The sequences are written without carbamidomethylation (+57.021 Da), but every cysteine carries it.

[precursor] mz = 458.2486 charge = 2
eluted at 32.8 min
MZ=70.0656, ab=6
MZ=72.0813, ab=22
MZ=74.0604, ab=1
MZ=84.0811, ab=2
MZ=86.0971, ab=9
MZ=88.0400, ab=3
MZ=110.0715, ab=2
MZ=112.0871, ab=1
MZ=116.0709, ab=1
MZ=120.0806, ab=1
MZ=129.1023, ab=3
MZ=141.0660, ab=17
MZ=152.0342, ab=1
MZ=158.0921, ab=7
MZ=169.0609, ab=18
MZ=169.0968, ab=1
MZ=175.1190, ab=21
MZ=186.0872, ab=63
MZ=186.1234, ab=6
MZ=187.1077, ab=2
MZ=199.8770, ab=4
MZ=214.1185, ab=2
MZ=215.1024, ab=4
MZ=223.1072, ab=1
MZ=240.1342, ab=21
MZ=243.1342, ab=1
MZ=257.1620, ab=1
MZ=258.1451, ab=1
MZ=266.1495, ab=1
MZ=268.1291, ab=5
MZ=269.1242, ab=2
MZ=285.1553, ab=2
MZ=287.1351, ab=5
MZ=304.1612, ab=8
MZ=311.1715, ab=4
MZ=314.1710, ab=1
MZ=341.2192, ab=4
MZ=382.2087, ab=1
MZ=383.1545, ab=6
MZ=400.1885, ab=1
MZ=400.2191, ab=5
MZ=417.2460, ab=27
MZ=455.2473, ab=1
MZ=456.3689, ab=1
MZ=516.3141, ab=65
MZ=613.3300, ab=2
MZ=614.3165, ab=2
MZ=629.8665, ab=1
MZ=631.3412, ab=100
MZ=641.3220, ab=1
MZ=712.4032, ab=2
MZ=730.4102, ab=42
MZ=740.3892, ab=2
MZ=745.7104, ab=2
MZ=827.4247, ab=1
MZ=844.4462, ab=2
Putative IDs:
1. ANVDVLER, almost certain
Elemental formula: C38H66N12O14; Backbone bonds with an ion: 7 of 7; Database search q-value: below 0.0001; Precursor neutral mass: 914.483 Da; Order taken from the database: none
Explained peaks: 72.08 imm V | 86.10 imm L/I | 88.04 imm D | 112.09 imm R-NH3 | 158.09 a2 | 169.06 b2-NH3 | 175.12 y1 | 186.09 b2 | 186.12 int NV-CO | 187.11 int VD-CO | 214.12 int NV | 215.10 int VD | 243.13 int LE | 257.16 a3 | 268.13 b3-NH3 | 285.16 b3 | 287.14 y2-NH3 | 304.16 y2 | 314.17 int VDV | 383.15 b4-NH3 | 400.22 y3-NH3 | 417.25 y3 | 516.31 y4 | 613.33 y5-H2O | 614.32 y5-NH3 | 631.34 y5 | 712.40 y6-H2O | 730.41 y6 | 827.42 y7-NH3 | 844.45 y7

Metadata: In terms of species, the sample is from Schistosoma mansoni. Recorded for this sample: material: esophageal fragment; time: adult, 45 days after mouse infection. Digestion enzyme: trypsin.